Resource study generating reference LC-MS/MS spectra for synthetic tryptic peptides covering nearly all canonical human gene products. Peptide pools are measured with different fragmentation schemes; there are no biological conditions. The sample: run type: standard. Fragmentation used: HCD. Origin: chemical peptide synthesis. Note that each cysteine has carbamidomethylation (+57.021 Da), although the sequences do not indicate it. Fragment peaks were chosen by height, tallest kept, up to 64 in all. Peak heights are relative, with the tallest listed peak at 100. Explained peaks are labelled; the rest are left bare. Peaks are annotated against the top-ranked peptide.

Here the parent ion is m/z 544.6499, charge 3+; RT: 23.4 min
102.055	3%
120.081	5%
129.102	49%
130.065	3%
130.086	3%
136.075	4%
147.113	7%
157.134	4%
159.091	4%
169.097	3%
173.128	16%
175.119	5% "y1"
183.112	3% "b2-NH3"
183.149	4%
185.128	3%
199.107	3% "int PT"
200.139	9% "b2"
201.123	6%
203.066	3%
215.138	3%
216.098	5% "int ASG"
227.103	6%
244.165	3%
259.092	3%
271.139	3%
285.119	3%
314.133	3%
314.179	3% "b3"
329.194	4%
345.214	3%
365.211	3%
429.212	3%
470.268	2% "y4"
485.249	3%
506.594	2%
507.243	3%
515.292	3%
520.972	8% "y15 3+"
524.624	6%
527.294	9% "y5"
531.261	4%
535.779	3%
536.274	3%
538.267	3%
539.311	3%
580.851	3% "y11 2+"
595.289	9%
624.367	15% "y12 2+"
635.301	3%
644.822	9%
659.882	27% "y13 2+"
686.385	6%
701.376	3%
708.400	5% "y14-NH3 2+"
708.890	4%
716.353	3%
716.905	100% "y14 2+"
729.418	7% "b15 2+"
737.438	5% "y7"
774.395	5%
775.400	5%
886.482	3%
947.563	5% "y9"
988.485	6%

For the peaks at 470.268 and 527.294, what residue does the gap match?
For a gap of 57.026, the match is glycine (G), with residue mass 57.021.

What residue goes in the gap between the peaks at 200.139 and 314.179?
The two peaks differ by 114.040; this matches asparagine (N), residue mass 114.043.

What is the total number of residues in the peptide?
Length: 16 residues.

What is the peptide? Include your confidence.
AKNASGRPLPLGPPTR
Certainty: near certain, 99%